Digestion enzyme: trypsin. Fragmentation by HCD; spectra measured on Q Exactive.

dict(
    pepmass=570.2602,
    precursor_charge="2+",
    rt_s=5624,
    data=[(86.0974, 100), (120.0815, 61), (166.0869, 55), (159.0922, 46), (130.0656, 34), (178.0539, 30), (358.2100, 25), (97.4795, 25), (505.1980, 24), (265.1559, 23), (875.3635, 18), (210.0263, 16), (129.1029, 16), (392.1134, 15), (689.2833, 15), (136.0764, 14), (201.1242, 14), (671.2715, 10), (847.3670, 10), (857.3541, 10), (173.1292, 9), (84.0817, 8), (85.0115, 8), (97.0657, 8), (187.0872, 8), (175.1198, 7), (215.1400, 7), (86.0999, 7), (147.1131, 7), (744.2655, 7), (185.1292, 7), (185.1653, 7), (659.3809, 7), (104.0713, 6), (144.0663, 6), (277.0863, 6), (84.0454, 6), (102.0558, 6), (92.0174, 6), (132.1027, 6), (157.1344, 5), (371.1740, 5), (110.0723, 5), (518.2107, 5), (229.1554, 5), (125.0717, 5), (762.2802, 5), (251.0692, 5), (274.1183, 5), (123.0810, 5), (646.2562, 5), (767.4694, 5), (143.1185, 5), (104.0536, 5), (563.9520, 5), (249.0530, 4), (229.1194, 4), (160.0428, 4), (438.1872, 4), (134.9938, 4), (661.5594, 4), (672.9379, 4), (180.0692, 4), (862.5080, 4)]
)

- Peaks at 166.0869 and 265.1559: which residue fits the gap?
  That is a gap of 99.0690, so it matches valine (V) (residue mass 99.0684).

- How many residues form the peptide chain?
  Length: 9 residues.

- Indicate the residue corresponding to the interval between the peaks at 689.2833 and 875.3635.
  Delta = 186.0802; match: tryptophan (W) (residue mass 186.0793).

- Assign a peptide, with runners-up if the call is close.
    M[Oxidation]EDLPSWVF (secure)

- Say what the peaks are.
  m/z 86.0974: imm(L/I)
m/z 120.0815: imm(F)
m/z 166.0869: y1
m/z 159.0922: imm(W)
m/z 505.1980: b4
m/z 265.1559: y2
m/z 875.3635: b7
m/z 392.1134: b3
m/z 689.2833: b6
m/z 201.1242: DL-CO internal
m/z 671.2715: b6-H2O
m/z 847.3670: a7
m/z 857.3541: b7-H2O
m/z 277.0863: b2
m/z 84.0454: imm(E-H2O)
m/z 102.0558: imm(E)
m/z 371.1740: PSW internal
m/z 274.1183: SW internal
m/z 104.0536: imm(M)
m/z 229.1194: DL internal